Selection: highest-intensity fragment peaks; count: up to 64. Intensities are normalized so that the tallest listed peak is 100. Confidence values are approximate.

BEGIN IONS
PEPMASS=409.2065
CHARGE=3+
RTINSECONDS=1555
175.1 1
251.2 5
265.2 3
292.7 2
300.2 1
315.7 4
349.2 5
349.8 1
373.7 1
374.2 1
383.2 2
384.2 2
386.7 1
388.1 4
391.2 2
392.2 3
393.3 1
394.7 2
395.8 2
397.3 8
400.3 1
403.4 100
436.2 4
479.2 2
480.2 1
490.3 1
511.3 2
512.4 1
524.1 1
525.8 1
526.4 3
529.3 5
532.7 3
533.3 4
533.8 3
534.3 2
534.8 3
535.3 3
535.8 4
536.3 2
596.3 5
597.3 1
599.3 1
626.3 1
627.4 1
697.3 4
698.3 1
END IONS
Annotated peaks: {"436.2": "y3 +FNR", "596.3": "y4 +C(+57.02)", "697.3": "y5 +T", "349.2": "y5++", "392.2": "b1 +(+304.21)-S", "529.3": "b2 +H", "265.2": "b2++", "315.7": "b3++ +T", "526.4": "b6++ +C(+57.02)FN", "403.4": "precursor-H2O+++", "597.3": "y4 13C", "698.3": "y5 13C"}
Shortlist:
  (+304.21)-SHTC(+57.02)FNR (65%)
  (+304.21)-SHTFNC(+57.02)R (30%)
More than one peptide fits the precursor and some of the fragments.

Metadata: Material from Homo sapiens was analysed. Sample details: material: cultured cells; mixed conditions: mesothelioma patient-derived cell lines 7T, 8T, 13T and healthy primary control cells. The proteins were cleaved with trypsin. Instrument: Orbitrap Fusion Lumos, CID. MS2 resolution: low (0.5 m/z tolerance).